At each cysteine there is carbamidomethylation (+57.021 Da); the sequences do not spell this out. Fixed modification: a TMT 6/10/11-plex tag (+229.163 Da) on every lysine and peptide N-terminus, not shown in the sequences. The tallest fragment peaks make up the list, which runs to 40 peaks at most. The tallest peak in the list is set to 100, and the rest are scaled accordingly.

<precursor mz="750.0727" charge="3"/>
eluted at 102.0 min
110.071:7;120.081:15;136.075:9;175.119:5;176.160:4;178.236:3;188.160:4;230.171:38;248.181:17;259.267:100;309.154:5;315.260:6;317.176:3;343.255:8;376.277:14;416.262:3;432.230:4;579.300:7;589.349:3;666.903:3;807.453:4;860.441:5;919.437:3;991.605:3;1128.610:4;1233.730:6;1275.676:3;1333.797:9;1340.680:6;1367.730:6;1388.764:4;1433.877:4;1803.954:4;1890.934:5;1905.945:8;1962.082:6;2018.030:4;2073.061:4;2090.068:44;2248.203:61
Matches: no reliable match

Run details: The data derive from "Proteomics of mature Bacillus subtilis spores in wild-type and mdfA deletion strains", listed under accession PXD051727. The sample originates from Bacillus subtilis PY79. The peptides come from proteins digested with trypsin. Analysis was carried out on Orbitrap Fusion.